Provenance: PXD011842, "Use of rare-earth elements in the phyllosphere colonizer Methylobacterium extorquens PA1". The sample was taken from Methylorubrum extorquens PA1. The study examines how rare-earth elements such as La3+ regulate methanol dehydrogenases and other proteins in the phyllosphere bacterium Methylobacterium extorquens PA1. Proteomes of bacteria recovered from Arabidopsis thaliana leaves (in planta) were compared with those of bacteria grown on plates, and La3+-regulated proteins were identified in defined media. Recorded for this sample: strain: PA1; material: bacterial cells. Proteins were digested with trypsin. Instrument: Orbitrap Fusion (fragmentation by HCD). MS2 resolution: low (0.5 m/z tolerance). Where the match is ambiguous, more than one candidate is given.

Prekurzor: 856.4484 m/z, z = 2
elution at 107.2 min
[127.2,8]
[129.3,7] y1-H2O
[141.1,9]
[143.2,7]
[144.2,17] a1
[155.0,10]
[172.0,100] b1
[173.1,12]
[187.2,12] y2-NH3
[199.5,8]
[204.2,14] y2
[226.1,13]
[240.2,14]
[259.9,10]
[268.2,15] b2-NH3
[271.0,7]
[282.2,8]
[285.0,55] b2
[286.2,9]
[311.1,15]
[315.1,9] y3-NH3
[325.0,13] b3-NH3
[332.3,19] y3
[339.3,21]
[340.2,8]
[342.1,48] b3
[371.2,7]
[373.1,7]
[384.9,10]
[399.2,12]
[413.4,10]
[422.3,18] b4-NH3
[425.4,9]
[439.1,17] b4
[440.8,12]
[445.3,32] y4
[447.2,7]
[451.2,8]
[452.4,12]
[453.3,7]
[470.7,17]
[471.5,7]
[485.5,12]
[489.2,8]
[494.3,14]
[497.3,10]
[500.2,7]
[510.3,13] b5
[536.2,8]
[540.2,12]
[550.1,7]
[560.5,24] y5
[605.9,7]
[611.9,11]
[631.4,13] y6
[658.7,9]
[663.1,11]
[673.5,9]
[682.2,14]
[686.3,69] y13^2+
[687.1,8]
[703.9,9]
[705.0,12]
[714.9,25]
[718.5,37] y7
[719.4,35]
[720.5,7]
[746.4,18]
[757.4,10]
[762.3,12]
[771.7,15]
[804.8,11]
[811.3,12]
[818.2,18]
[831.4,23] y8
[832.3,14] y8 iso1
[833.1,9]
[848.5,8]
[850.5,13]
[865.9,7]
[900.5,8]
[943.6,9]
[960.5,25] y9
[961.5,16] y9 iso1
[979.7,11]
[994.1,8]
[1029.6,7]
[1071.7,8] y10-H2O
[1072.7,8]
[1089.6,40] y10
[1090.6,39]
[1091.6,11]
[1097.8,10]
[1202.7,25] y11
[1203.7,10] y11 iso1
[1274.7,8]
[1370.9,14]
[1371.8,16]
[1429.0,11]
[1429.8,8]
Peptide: [Carbamyl]-QIGPALEEISADLQGK
Match confidence: fairly confident, 90%
PTMs: carbamylation on the N-terminus
Precursor error: +2.0 ppm
Share of listed intensity explained: 46%
Bond coverage: 14 of 15
Source protein: Thioredoxin (trxA, A0A1S1P312)